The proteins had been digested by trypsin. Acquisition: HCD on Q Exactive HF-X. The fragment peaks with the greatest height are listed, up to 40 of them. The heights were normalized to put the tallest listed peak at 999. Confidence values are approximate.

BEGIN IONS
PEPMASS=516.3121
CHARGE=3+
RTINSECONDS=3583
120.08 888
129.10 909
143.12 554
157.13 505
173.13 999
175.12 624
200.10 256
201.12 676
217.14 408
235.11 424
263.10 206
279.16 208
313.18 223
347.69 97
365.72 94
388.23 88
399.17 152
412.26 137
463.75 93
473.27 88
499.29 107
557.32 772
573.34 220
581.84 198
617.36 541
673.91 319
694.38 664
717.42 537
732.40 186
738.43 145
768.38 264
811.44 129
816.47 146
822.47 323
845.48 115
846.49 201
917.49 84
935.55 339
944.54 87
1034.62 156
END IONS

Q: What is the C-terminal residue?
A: Arginine (R).

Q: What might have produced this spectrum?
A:
  LSLAQVLKHPWVR: confident, 99%

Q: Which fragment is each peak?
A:
* 175.12 = y(1)
* 557.32 = y(4)
* 279.16 = y(4)^2
* 694.38 = y(5)
* 347.69 = y(5)^2
* 822.47 = y(6)
* 935.55 = y(7)
* 1034.62 = y(8)
* 617.36 = y(10)^2
* 673.91 = y(11)^2
* 717.42 = y(12)^2
* 201.12 = b(2)
* 573.34 = y(9)-NH3^2
* 173.13 = a(2)
* 200.10 = int. AQ
* 313.18 = int. LAQ
* 412.26 = int. LAQV

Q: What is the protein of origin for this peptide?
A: Aurora kinase C (Aurkc, O88445), residues 255 to 267.

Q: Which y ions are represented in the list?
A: y1, y4, y5, y6, y7, y8, y10, y11 and y12.

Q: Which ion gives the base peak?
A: The ion a(2) accounts for m/z 173.13: the first 2 residues (LS), charge 1+, minus CO.